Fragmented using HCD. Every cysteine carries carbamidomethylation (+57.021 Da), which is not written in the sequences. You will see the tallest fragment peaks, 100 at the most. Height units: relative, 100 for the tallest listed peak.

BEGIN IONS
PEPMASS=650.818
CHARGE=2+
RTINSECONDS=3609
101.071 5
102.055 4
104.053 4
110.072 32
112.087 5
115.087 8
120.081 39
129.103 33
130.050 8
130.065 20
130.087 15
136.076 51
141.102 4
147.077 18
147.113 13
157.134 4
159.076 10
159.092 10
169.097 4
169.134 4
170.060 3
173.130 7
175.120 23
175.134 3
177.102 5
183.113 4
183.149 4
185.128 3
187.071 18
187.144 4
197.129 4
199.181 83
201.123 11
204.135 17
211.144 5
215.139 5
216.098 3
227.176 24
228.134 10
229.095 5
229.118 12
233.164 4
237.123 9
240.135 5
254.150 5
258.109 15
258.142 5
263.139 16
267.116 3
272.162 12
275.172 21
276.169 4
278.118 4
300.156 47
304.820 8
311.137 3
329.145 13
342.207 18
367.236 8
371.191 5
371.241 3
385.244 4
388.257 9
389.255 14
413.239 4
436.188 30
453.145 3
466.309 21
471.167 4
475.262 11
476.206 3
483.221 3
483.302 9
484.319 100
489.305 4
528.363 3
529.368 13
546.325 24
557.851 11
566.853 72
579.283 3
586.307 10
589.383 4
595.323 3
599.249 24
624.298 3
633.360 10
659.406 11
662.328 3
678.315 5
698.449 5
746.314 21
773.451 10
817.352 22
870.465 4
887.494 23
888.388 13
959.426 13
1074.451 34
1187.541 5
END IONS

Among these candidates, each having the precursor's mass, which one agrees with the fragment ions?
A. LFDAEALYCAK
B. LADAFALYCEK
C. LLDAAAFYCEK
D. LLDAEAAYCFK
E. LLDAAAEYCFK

Answer C: LLDAAAFYCEK. b and y ions with a match: 2 for A, 7 for B, 12 for C, 8 for D and 10 for E.

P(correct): 0.99
Assignments: 147.113 (y1), 436.188 (y3), 599.249 (y4), 746.314 (y5), 817.352 (y6), 888.388 (y7), 959.426 (y8), 1074.451 (y9), 1187.541 (y10), 227.176 (b2), 342.207 (b3), 413.239 (b4), 129.103 (y1-H2O), 130.087 (y1-NH3), 258.142 (y2-H2O), 199.181 (a2), 385.244 (a4), 258.109 (int DAA), 300.156 (int LDA), 329.145 (int DAAA), 371.191 (int LDAA), 453.145 (int YCE), 471.167 (int FYC), 102.055 (immonium E), 120.081 (immonium F), 136.076 (immonium Y)